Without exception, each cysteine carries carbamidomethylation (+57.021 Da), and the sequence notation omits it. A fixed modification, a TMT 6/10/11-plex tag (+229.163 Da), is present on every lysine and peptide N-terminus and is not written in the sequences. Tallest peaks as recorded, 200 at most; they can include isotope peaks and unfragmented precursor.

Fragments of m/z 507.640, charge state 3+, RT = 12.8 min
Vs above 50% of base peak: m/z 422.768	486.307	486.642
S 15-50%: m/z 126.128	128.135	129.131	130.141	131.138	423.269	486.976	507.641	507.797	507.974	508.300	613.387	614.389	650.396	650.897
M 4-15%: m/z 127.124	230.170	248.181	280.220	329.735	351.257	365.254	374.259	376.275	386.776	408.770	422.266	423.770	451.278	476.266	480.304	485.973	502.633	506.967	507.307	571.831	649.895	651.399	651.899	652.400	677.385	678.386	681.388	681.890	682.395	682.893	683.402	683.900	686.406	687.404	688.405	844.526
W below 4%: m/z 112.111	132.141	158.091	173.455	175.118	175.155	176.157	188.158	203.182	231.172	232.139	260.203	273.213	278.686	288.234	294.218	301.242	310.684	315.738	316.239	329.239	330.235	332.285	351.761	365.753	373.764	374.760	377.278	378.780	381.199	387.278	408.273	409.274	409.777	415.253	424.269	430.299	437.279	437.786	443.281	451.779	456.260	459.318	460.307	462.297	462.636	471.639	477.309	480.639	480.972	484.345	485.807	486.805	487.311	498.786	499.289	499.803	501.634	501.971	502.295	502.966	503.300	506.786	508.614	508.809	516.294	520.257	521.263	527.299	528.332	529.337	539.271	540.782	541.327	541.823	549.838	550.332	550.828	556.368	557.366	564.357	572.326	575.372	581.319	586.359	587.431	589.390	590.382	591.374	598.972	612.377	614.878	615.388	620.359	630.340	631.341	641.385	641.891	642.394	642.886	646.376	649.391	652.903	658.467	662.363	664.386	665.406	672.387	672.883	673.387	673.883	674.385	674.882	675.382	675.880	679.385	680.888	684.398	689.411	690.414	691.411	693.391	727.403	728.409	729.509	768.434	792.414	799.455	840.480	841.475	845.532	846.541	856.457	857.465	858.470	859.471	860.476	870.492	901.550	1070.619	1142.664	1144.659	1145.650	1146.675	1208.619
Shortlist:
* KAAN[Deamidated]GPM[Oxidation]K (99%)
Modifications: deamidation on N4 and oxidation on M7
Share of listed intensity explained: 58%
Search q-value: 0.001
Residues whose order the peaks leave open: none
Assignments: 376.275 y1; 620.359 y3; 310.684 y3++; 677.385 y4; 792.414 y5; 587.431 b1; 294.218 b1++; 658.467 b2; 329.735 b2++; 729.509 b3; 365.254 b3++; 844.526 b4; 422.768 b4++; 901.550 b5; 451.278 b5++; 499.803 b6++; 1145.650 b7; 556.368 y3-CH4SO; 278.686 y3-CH4SO++; 613.387 y4-CH4SO; 728.409 y5-CH4SO; 799.455 y6-CH4SO; 870.492 y7-CH4SO; 486.307 precursor-CH4SO+++; 501.634 precursor-H2O+++; 507.641 precursor+++; 230.170 cleaved tag; 126.128 reporter ion; 127.124 reporter ion; 128.135 reporter ion; 129.131 reporter ion; 130.141 reporter ion; 131.138 reporter ion; 132.141 reporter ion isotope; 231.172 cleaved tag isotope; 330.235 b2++ isotope; 365.753 b3++ isotope; 377.278 y1 isotope; 423.269 b4++ isotope; 423.770 b4++ 2nd isotope; 424.269 b4++ 3rd isotope; 451.779 b5++ isotope; 486.642 precursor-CH4SO+++ isotope; 486.976 precursor-CH4SO+++ 2nd isotope; 487.311 precursor-CH4SO+++ 3rd isotope; 501.971 precursor-H2O+++ isotope; 507.974 precursor+++ isotope; 557.366 y3-CH4SO isotope; 614.389 y4-CH4SO isotope; 615.388 y4-CH4SO 2nd isotope; 678.386 y4 isotope; 679.385 y4 2nd isotope; 845.532 b4 isotope; 846.541 b4 2nd isotope

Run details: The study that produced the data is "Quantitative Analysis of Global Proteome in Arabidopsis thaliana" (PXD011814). The origin of the sample is Arabidopsis thaliana. Conditions of this sample: material: seedling. The enzyme used for digestion was trypsin. The instrument was Q Exactive, and the fragmentation method was HCD.